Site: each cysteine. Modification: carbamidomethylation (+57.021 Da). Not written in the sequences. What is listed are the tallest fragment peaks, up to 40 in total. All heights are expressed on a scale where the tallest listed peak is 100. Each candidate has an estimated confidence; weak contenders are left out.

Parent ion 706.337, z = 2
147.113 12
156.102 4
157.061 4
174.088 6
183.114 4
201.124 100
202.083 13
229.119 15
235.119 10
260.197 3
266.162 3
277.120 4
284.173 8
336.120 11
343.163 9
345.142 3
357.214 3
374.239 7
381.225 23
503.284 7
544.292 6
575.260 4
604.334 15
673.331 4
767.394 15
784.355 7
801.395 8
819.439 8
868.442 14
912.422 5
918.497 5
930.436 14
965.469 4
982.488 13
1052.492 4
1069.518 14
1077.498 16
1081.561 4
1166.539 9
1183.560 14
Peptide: DINSNTYTENIK (prob. 90%)
Modified residues: none
Explained intensity: 65%
Backbone bonds with an ion: 10 of 11
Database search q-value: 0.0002
Residues whose order the peaks leave open: D1-I2
What each peak is: 147.113 = y1, 174.088 = int NS-CO, 201.124 = a2, 202.083 = int NS, 229.119 = b2, 260.197 = y2, 343.163 = b3, 345.142 = int TEN, 357.214 = y3-NH3, 374.239 = y3, 503.284 = y4, 604.334 = y5, 767.394 = y6, 868.442 = y7, 965.469 = y8-NH3, 982.488 = y8, 1052.492 = y9-NH3, 1069.518 = y9, 1166.539 = y10-NH3, 1183.560 = y10
Probable second peptide in the scan: DGYFEQEYPHK (2+, m/z 706.81): 284.173 = y2, 336.120 = b3, 381.225 = y3, 544.292 = y4, 673.331 = y5, 801.395 = y6, 930.436 = y7, 1077.498 = y8

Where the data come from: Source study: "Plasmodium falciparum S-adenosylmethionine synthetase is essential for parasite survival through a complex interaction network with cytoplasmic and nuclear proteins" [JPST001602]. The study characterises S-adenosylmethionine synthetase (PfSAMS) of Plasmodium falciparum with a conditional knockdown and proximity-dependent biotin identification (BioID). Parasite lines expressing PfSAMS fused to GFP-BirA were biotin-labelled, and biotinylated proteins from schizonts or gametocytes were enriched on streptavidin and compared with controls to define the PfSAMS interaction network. Experimental condition: organism: Plasmodium falciparum; strain: NF54; extract: streptavidin pull-down of biotinylated proteins; method: nanoLC-MS/MS Orbitrap Exploris 480 DDA positive mode. Cleaved with trypsin. The experiment used HCD for fragmentation.